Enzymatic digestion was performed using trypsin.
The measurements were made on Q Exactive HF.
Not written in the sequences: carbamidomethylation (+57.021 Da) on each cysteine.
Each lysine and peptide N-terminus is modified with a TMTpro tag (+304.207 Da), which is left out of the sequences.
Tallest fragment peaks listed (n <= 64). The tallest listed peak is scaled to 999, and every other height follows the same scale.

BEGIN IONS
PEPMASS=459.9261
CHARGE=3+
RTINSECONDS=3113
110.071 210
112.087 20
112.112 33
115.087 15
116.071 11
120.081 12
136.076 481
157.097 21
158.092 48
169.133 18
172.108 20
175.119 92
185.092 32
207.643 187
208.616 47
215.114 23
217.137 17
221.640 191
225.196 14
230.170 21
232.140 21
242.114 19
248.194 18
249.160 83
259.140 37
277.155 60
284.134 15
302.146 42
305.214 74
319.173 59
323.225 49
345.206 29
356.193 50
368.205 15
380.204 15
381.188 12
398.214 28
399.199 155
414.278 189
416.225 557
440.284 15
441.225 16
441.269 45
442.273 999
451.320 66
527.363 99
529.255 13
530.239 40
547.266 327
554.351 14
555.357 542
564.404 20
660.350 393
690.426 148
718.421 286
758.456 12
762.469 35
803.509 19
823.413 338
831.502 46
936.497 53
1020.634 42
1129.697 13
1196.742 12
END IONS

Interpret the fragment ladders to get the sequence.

Charge 3+ and m/z 459.9261 put the neutral mass of the precursor at 1376.756 Da.

y ladder from the C-terminus, baseline water + proton = 19.018:
y1 175.119: +156.101 = R
y2 232.140: +57.021 = G
y3 319.173: +87.033 = S
y4 416.225: +97.052 = P
y5 547.266: +131.041 = M
y6 660.350: +113.084 = L/I
y7 823.413: +163.063 = Y
y8 936.497: +113.084 = L/I
How far from the last y ion to MH+? 441.27 = H with the terminal +304.21

b series (read from the N-terminus; start 1.007, a proton):
b1 442.273: +441.266 = H with the terminal +304.21
b2 555.357: +113.084 = L/I
b3 718.421: +163.064 = Y
b4 831.502: +113.081 = L/I

Peptide match HIYLMPSGR; calc. mass 1376.756 Da. Caveat: nothing in these steps tells L from I.

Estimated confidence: 99%
Fragment matches: 110.071 [Imm-H], 112.087 [Imm-R-NH3], 136.076 [Imm-Y], 157.097 [int PS-CO], 158.092 [y1-NH3], 175.119 [y1], 185.092 [int PS], 208.616 [y4^2+], 215.114 [y2-NH3], 221.640 [b1^2+], 232.140 [y2], 242.114 [int PSG], 249.160 [int IY-CO], 277.155 [int IY], 302.146 [y3-NH3], 305.214 [intact tag], 319.173 [y3], 398.214 [y4-H2O], 399.199 [y4-NH3], 414.278 [a1], 416.225 [y4], 442.273 [b1], 527.363 [a2], 529.255 [y5-H2O], 530.239 [y5-NH3], 547.266 [y5], 555.357 [b2], 660.350 [y6], 690.426 [a3], 718.421 [b3], 803.509 [a4], 823.413 [y7], 831.502 [b4], 936.497 [y8]